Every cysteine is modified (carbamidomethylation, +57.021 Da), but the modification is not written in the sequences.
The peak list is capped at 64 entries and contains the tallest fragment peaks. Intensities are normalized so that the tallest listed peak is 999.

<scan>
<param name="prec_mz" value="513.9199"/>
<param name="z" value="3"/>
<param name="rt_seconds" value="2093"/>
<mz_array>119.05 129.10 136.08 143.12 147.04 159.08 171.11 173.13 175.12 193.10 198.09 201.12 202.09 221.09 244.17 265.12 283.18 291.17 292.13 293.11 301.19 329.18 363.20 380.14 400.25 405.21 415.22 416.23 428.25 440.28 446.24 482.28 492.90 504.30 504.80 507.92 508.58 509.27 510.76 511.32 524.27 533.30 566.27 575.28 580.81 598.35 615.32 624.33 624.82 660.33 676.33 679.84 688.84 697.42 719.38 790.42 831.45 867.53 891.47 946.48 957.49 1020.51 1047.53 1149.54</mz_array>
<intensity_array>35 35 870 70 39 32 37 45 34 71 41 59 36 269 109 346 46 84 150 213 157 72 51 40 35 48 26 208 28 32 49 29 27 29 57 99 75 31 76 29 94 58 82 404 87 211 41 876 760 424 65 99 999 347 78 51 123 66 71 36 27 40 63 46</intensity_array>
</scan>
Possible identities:
* YGAVEETAWKTER, very high
Mods: none | Precursor error: +0.9 ppm | From protein: bMERB domain-containing protein 1 (BMERB1, Q96MC5) | Location: 20-32 | Organism: Homo sapiens | Neutral mass: 1538.738 Da
Annotated peaks:
| m/z | ion |
|---|---|
| 688.84 | y12^2 |
| 136.08 | imm Y |
| 624.82 | y10^2 |
| 660.33 | y11^2 |
| 575.28 | y9^2 |
| 221.09 | b2 |
| 416.23 | WKT internal |
| 292.13 | b3 |
| 507.92 | precursor-H2O^3 |
| 679.84 | y12-H2O^2 |
| 566.27 | y9-H2O^2 |
| 719.38 | y5 |
| 510.76 | y8^2 |
| 193.10 | a2 |
| 891.47 | y7 |
| 143.12 | AV-CO internal |
| 533.30 | y4 |
| 790.42 | y6 |
| 446.24 | y7^2 |
| 405.21 | y3 |
| 1149.54 | y9 |
| 1020.51 | y8 |
| 171.11 | AV internal |
| 175.12 | y1 |

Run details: Origin (species): Homo sapiens. The peptides come from proteins digested with trypsin. Fragmentation | HCD.